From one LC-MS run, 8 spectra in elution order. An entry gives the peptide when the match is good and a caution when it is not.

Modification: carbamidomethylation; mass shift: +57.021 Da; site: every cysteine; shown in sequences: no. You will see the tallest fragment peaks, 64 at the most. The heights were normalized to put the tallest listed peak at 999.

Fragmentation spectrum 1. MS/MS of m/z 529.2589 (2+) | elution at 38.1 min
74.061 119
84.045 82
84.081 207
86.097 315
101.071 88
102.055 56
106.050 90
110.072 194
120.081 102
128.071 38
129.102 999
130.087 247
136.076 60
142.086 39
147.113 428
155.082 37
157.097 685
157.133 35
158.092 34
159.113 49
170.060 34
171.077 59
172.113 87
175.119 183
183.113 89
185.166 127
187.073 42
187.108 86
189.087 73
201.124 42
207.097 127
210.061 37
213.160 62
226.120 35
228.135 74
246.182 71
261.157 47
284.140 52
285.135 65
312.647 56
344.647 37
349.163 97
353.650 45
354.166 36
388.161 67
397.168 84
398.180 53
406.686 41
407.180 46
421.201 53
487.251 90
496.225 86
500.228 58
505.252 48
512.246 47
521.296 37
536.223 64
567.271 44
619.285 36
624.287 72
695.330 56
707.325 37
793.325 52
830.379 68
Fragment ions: no assignments
Top hit: not identified

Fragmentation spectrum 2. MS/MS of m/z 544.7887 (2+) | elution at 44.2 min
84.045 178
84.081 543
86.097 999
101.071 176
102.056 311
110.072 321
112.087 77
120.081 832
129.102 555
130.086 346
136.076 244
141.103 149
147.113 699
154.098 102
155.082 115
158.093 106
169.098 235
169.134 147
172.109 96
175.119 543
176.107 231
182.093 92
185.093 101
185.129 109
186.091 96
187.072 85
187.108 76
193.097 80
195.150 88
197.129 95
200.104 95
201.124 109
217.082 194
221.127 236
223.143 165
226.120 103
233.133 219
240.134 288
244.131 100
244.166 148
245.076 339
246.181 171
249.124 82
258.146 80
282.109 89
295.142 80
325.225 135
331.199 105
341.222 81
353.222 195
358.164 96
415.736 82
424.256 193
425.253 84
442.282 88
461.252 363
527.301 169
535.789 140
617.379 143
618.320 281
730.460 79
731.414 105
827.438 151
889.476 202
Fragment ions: {"y1 +R": 175.119, "y5": 618.320, "y6 +I": 731.414, "y8 +SA": 889.476, "b2 +QA": 200.104, "y1-NH3": 158.093, "b2-H2O": 182.093, "a1": 101.071, "a2": 172.109, "precursor-H2O 2+": 535.789, "E-H2O immonium": 84.045, "L/I immonium": 86.097, "E immonium": 102.056, "R-NH3 immonium": 112.087}
Top hit: QASAISENLR - tentative

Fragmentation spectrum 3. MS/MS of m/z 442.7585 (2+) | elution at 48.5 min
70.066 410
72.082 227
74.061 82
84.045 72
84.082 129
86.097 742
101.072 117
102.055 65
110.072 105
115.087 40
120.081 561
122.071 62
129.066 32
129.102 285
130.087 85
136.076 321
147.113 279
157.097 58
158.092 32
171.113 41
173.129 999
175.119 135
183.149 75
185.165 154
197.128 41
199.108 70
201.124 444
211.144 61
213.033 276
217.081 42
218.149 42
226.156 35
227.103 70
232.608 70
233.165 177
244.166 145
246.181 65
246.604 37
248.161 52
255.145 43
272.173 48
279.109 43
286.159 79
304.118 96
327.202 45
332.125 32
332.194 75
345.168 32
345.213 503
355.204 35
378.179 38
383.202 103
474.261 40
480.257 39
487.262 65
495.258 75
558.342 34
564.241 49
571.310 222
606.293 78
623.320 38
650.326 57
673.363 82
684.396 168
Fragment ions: {"y1 +K": 147.113, "y2 +T": 248.161, "y3 +P": 345.213, "y4 +E": 474.261, "y5 +P": 571.310, "y5 2+": 286.159, "y6 +L": 684.396, "b2 +TV": 201.124, "y1-H2O": 129.102, "y1-NH3": 130.087, "y3-H2O": 327.202, "a1": 74.061, "a2": 173.129, "internal PT-CO": 171.113, "internal LP-CO": 183.149, "internal PT": 199.108, "internal LP": 211.144, "internal PE": 227.103, "P immonium": 70.066, "V immonium": 72.082, "E-H2O immonium": 84.045, "K-NH3 immonium": 84.082, "L/I immonium": 86.097, "E immonium": 102.055}
Top hit: TVLPEPTK - good

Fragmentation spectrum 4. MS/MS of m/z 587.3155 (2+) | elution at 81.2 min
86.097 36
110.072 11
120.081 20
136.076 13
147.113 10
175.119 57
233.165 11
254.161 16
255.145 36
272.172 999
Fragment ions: no assignments
Top hit: no confident match

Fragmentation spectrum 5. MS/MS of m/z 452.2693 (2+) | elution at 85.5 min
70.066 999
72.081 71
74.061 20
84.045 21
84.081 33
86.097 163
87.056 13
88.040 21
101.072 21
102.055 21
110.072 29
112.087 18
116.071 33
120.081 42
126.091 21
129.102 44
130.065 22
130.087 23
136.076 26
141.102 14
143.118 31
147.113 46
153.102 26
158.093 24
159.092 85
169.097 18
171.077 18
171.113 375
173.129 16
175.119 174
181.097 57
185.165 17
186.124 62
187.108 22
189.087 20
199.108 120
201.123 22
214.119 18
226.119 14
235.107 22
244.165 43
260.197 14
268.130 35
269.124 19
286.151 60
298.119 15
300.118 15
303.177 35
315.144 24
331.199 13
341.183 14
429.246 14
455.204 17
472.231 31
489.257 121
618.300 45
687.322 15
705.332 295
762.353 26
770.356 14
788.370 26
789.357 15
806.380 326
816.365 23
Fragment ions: no assignments
Top hit: none found

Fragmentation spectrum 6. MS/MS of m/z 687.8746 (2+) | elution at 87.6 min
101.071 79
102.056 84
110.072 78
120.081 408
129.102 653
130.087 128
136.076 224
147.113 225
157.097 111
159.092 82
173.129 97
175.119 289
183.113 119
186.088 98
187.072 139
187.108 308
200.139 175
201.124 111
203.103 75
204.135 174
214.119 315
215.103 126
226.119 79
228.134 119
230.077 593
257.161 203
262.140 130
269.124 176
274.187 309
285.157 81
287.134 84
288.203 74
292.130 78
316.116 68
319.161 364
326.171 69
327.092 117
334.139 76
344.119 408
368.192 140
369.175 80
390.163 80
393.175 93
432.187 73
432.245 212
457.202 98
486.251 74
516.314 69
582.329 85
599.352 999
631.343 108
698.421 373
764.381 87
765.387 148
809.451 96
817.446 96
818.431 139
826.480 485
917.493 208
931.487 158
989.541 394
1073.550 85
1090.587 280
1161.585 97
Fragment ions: no assignments
Top hit: unassigned

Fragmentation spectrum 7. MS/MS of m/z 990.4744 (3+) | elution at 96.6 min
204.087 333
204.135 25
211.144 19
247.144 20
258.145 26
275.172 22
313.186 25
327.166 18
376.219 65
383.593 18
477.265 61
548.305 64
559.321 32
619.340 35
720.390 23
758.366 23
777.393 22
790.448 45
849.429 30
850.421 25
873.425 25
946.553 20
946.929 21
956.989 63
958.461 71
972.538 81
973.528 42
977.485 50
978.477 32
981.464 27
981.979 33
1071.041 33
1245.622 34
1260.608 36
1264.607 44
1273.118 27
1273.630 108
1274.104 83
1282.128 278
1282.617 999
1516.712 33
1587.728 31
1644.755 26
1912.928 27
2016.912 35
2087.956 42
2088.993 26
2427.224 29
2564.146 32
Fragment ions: no assignments
Top hit: unidentified

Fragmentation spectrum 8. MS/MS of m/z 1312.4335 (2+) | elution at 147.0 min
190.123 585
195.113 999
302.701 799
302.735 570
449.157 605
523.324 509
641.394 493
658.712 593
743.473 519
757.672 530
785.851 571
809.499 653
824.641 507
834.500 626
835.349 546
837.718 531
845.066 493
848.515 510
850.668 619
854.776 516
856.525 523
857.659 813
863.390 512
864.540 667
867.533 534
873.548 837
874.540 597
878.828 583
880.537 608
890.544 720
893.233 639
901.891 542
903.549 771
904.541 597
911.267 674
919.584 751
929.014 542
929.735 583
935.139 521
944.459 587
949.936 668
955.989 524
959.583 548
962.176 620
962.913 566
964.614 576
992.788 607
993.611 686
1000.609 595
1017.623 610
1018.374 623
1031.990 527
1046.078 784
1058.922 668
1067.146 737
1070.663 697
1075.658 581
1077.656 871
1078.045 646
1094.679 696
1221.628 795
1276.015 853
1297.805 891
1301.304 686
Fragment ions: no assignments
Top hit: no confident match

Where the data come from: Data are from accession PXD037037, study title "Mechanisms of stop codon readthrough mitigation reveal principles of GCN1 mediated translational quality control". Species listed for the study: Caenorhabditis elegans and Homo sapiens. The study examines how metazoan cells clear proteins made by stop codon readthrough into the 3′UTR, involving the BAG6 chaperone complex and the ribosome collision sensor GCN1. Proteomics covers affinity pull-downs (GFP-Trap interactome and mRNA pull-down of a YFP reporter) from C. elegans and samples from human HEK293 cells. Proteins were digested with trypsin. The peptide ions were fragmented by HCD; the mass spectrometer was Q Exactive HF.